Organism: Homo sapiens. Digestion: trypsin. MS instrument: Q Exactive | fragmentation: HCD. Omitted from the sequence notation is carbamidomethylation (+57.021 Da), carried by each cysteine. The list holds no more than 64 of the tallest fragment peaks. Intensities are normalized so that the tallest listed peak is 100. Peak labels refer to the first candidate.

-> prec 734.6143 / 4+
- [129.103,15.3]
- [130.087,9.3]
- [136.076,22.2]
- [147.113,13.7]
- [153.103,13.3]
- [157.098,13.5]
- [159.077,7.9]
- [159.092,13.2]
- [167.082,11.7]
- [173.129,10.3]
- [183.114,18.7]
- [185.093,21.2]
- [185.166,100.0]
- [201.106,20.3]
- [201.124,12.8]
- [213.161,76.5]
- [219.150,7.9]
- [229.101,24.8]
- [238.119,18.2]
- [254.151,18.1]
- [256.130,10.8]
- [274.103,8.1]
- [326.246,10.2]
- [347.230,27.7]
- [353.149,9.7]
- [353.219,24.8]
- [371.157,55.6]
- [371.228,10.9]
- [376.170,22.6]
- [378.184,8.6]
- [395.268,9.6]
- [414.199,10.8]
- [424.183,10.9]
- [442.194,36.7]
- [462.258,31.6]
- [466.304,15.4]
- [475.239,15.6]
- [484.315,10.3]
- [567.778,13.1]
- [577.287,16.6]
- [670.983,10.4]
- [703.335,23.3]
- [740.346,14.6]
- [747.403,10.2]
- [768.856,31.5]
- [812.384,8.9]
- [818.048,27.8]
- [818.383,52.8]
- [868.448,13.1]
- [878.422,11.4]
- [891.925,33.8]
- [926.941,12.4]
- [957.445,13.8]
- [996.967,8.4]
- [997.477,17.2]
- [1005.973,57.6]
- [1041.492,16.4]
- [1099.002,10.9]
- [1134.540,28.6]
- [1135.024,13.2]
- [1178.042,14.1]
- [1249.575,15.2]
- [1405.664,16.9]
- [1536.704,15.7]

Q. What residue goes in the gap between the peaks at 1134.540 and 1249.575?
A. gap=115.035; residue=asparagine (N) with deamidation; residue mass=115.027

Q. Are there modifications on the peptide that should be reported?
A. Yes, as follows: deamidation on N18 and deamidation on N24.

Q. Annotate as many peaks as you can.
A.
ion	m/z
y1-H2O	129.103
y1-NH3	130.087
imm(Y)	136.076
y1	147.113
int GV	157.098
int SA	159.077
int PS-H2O	167.082
int IS-CO	173.129
int IS-H2O	183.114
int PS	185.093
a2	185.166
int PM-CO	201.106
int IS	201.124
b2	213.161
int PM	229.101
int SAP-H2O	238.119
int SAP	256.130
int SAD	274.103
b3	326.246
y3	347.230
int PSAD	371.157
int PMF	376.170
int MFV	378.184
b4-H2O	395.268
int PSADA	442.194
y4	462.258
b5-H2O	466.304
int PMFV	475.239
b5	484.315
y9 2+	567.778
y5	577.287
y17 3+	670.983
y12 2+	703.335
y6	740.346
y13 2+	768.856
y22 3+	818.048
y14 2+	818.383
y7	868.448
y15 2+	891.925
y16 2+	957.445
y17-H2O 2+	996.967
y17-H2O 2+ iso1	997.477
y17 2+	1005.973
y18 2+	1041.492
y19 2+	1099.002
y9	1134.540
y21 2+	1178.042
y10	1249.575
y12	1405.664
y13	1536.704

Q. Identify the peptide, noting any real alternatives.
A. VIISAPSADAPMFVMGVN[Deamidated]HEKYDN[Deamidated]SLK
Conf.: 99%
Other candidates: n/a

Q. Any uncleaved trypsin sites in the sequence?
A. The sequence shows 1: after K21.

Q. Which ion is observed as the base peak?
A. The m/z 185.166 peak is a2, meaning the first 2 residues (VI), charge 1+, minus CO.